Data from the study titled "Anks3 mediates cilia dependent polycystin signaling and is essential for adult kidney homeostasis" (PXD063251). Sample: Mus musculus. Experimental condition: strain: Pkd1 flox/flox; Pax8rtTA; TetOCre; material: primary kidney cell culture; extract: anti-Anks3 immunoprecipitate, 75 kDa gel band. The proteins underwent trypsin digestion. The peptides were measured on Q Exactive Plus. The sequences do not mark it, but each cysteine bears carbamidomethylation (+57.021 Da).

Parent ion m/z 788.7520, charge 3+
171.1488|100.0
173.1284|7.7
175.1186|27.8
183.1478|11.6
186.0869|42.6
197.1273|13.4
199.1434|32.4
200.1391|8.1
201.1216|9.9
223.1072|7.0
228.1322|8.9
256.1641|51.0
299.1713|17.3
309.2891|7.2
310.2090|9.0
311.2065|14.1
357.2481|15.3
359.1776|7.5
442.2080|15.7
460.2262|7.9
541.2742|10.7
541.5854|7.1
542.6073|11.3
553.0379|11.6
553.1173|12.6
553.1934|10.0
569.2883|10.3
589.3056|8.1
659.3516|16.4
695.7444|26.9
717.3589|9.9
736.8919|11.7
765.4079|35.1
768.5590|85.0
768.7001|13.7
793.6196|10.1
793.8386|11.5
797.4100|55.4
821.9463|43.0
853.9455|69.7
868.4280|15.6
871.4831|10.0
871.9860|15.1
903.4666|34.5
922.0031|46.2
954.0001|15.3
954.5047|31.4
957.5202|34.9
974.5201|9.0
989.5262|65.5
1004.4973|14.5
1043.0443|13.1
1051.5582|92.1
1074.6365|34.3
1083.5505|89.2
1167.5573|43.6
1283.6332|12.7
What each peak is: y_3 = 357.2481 | y_12 = 1283.6332 | y_15(2+) = 797.4100 | y_16(2+) = 853.9455 | y_18(2+) = 954.0001 | y_19(2+) = 989.5262 | y_21(2+) = 1083.5505 | b_2 = 199.1434 | b_3 = 256.1641 | b_20(2+) = 1004.4973 | y_15-64(2+) = 765.4079 | y_16-64(2+) = 821.9463 | y_18-64(2+) = 922.0031 | y_19-64(2+) = 957.5202 | y_21-64(2+) = 1051.5582 | b_6-18 = 541.2742 | a_2 = 171.1488 | y_18(2+) 13C = 954.5047
Putative peptide: VVGMATVLGPRPPQESM[Oxidation]GPSPIK (0.90)
Mods: oxidation on M17 | Precursor mass error: +0.0 ppm | Bonds covered: 8 of 22 | From protein: Zinc finger and SCAN domain-containing protein 21 (Zscan21, Q07231) | Residues: 4-26 | Precursor neutral mass: 2363.234 Da | Residues the ladder does not order: T6-V7, G9-R11, P12-S20, P21-K23